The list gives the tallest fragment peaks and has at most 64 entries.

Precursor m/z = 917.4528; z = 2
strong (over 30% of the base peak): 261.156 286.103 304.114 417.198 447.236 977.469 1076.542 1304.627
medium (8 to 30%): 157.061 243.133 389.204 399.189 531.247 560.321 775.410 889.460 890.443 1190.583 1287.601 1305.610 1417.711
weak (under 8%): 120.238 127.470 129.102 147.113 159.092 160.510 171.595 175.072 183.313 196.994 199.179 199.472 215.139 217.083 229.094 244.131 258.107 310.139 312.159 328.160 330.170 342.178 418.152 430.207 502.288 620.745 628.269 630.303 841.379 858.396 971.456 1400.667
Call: SSELINNVSDTNIWNK, probability 99%
Mods: none; Chemical formula: C78H124N22O29; Theoretical neutral mass: 1832.8905 Da; Cleavages seen: 13 of 15; Observed mass: 1832.891 Da
Explained peaks: 147.113 [y1], 261.156 [y2], 447.236 [y3], 560.321 [y4], 775.410 [y6], 890.443 [y7], 977.469 [y8], 1076.542 [y9], 1190.583 [y10], 1304.627 [y11], 1417.711 [y12], 175.072 [b2], 304.114 [b3], 417.198 [b4], 129.102 [y1-H2O], 244.131 [y2-NH3], 430.207 [y3-NH3], 1287.601 [y11-NH3], 157.061 [b2-H2O], 286.103 [b3-H2O], 399.189 [b4-H2O], 389.204 [a4], 215.139 [int(EL-CO)], 217.083 [int(SE)], 229.094 [int(NN)], 243.133 [int(EL)], 312.159 [int(SEL-H2O)], 328.160 [int(NNV)], 330.170 [int(SEL)], 342.178 [int(INN)], 159.092 [immonium W]

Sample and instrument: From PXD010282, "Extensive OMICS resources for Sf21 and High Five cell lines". Species in the dataset: Spodoptera frugiperda and Trichoplusia ni. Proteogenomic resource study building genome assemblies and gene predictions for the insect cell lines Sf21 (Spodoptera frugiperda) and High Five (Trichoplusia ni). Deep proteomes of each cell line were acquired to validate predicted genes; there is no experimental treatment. The sample: strain: High Five; material: cells; extract: tryptic peptides, high pH reversed-phase prefractionated; method: MaxQuant Andromeda peak list, HCD FTMS. Digestion was done with trypsin. Multiply charged fragments may be listed at their singly charged m/z, since the data were charge-deconvoluted.